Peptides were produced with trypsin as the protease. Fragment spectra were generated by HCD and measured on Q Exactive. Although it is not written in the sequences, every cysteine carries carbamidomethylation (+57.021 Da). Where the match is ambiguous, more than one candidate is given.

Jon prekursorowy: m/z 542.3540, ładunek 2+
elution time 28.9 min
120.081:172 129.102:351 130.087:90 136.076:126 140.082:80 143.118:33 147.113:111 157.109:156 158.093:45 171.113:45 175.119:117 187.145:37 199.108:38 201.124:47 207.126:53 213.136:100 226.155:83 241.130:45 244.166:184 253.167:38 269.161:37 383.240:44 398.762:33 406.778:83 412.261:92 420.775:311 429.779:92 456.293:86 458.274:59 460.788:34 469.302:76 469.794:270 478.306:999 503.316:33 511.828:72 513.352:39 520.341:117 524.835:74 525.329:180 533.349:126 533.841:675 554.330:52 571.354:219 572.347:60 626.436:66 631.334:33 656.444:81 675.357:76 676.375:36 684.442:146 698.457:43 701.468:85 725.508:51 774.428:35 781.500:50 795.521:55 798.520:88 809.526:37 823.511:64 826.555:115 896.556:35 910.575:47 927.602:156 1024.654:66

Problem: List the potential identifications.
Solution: RTTVLIRPK
Confidence in the match: 99%

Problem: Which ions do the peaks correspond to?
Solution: y1-H2O at 129.102, y1-NH3 at 130.087, y1 at 147.113, y2-H2O at 226.155, b2-NH3 at 241.130, y2 at 244.166, y3-NH3 at 383.240, b7-NH3²⁺ at 412.261, b7²⁺ at 420.775, b4 at 458.274, b8-NH3²⁺ at 460.788, b8²⁺ at 469.302, y4 at 513.352, precursor-H2O²⁺ at 533.349, precursor-NH3²⁺ at 533.841, b5-NH3 at 554.330, b5 at 571.354, y5 at 626.436, a6 at 656.444, b6 at 684.442, y6 at 725.508, y7-NH3 at 809.526, b7-NH3 at 823.511, y7 at 826.555, y8-NH3 at 910.575, y8 at 927.602

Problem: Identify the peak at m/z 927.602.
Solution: Ion: y8. m/z: 927.602. Corresponds to the last 8 residues (TTVLIRPK), charge 1+.

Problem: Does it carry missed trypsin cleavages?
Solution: The enzyme failed to cut after R1, giving a count of 1.

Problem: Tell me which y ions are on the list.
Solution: y1, y2, y4, y5, y6, y7 and y8.

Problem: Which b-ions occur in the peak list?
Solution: b4, b5, b6, b7 and b8.